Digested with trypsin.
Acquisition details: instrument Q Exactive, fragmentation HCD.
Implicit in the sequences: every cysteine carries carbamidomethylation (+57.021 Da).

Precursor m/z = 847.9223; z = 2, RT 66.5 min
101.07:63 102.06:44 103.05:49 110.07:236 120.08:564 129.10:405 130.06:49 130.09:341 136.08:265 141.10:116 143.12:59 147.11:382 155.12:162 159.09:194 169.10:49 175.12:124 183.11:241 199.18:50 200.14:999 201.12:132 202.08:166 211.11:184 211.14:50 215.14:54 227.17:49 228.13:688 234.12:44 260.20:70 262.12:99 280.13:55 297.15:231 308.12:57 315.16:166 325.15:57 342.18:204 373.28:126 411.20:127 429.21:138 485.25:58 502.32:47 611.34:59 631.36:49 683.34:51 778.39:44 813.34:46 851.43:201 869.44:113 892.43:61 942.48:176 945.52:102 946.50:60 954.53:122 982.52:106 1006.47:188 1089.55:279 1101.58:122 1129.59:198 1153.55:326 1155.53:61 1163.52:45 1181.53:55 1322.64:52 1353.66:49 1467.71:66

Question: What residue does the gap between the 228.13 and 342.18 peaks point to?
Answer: The observed gap, 114.05, agrees with the residue mass of asparagine (N), 114.04.

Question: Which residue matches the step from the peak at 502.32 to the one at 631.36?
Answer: That is a gap of 129.04, so it matches glutamate (E) (residue mass 129.04).

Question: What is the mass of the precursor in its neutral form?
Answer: Multiplying (m/z − 1.00728) by 2 gives a neutral mass of 1693.830 Da.

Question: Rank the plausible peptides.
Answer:
  NLNSLFNNM(ox)EELIK | 99%

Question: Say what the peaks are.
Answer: 200.14 is a2 | 228.13 is b2 | 120.08 is Imm-F | 129.10 is y1-H2O | 147.11 is y1 | 130.09 is y1-NH3 | 1153.55 is y9 | 1089.55 is y9-CH4SO | 183.11 is int(SL-H2O) | 297.15 is int(LNS-H2O) | 342.18 is b3 | 1006.47 is y8 | 211.11 is b2-NH3 | 942.48 is y8-CH4SO | 202.08 is int(NS) | 315.16 is int(LNS) | 429.21 is b4 | 201.12 is int(SL) | 411.20 is b4-H2O | 373.28 is y3 | 262.12 is int(FN) | 260.20 is y2 | 1467.71 is y12 | 892.43 is y7 | 325.15 is b3-NH3 | 199.18 is int(LI-CO) | 227.17 is int(LI) | 631.36 is y5 | 1353.66 is y11 | 502.32 is y4 | 234.12 is int(FN-CO) | 778.39 is y6 | 102.06 is Imm-E

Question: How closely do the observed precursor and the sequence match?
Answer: The calculated m/z equals 847.9245; accordingly, the error equals -2.6 ppm.

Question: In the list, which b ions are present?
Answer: b2, b3 and b4.

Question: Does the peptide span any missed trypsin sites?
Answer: None.